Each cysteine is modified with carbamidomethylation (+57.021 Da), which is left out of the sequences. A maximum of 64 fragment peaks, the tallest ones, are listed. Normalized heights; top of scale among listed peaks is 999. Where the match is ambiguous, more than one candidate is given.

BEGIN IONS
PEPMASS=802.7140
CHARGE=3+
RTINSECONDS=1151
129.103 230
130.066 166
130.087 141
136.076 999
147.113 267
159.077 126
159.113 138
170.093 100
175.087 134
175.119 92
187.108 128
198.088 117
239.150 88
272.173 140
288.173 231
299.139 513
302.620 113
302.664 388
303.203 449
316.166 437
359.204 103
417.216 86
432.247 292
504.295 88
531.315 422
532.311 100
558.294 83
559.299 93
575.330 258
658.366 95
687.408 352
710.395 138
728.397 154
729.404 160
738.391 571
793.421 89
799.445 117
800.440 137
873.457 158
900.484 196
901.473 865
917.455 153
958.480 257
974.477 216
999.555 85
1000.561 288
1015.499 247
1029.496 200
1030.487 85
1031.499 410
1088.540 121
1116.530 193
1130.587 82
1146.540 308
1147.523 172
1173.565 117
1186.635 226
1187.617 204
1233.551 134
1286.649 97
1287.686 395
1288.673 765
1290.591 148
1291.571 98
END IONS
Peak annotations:
ion	m/z
y_1	147.113
y_3	303.203
y_4	432.247
y_5	531.315
y_7	687.408
y_9	917.455
y_10	974.477
y_11	1031.499
y_12	1146.540
y_13	1233.551
y_14	1290.591
b_4	504.295
b_5	575.330
b_5++	288.173
b_6	738.391
b_7	901.473
b_8	958.480
b_9	1015.499
b_10	1116.530
b_11	1173.565
y_1-H2O	129.103
y_1-NH3	130.087
b_2-NH3	239.150
b_5-NH3	558.294
a_6	710.395
GT internal	159.077
immonium Y	136.076
Interpretation: VRFTAYYGGTGSDGGDDGVVEGVK, probability 99%
Modifications: none; Precursor error: +2.8 ppm; Explained intensity: 53%; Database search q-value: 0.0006; Protein: Uncharacterized protein (LOC100827723, I1IQE0); Location: 99-122; Protein's organism: Brachypodium distachyon; Stretches of unproven order: V1-T4, G18-V19, G22-V23

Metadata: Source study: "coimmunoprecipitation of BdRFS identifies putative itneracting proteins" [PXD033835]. The biological source of the sample is Brachypodium distachyon. Protease for the digest: trypsin. Mass spectrometer: Q Exactive HF. Fragmentation method: HCD.